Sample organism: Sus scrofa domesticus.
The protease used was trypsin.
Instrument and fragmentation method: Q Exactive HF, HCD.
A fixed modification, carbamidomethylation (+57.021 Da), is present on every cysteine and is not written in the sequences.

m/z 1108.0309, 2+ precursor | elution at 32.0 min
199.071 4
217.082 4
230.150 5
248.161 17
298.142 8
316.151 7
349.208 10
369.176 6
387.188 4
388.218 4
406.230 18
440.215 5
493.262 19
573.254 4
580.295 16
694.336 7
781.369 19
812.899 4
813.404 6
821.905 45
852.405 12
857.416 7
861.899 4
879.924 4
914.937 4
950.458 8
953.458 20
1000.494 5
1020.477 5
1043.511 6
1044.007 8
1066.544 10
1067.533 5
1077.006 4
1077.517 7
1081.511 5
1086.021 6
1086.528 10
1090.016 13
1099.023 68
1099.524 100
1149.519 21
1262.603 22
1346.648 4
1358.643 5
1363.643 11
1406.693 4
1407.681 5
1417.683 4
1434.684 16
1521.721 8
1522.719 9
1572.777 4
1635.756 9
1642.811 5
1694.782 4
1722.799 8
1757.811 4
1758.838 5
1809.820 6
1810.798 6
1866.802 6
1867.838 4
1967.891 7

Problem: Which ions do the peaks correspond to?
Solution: 199.07 b2-H2O+, 217.08 b2+, 230.15 y2-H2O+, 248.16 y2+, 298.14 b3-H2O+, 316.15 b3+, 349.21 y3+, 369.18 b4-H2O+, 387.19 b4+, 388.22 y4-H2O+, 406.23 y4+, 440.22 b5-H2O+, 493.26 y5+, 573.25 b6+, 580.30 y6+, 694.34 y7+, 781.37 y8+, 812.90 y16-H2O++, 813.40 y16-H2O++ isotope, 821.91 y16++, 852.41 y9+, 857.42 b9+, 861.90 b17++, 914.94 y18++, 950.46 y19++, 953.46 y10+, 1020.48 b10+, 1043.51 y21++, 1044.01 y21++ isotope, 1066.54 y11+, 1099.02 prec-H2O++, 1099.52 prec-NH3++, 1149.52 b11+, 1262.60 b12+, 1358.64 y13+, 1363.64 b13+, 1406.69 a14+, 1434.68 b14+, 1521.72 b15+, 1522.72 b15+ isotope, 1635.76 b16+, 1642.81 y16+, 1722.80 b17+, 1809.82 b18+, 1967.89 b20+

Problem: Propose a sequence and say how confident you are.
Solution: {"ESVAADAGRYEITASNSSGTTK": 0.99}

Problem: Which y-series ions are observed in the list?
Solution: y2, y3, y4, y5, y6, y7, y8, y9, y10, y11, y13, y16, y18, y19 and y21.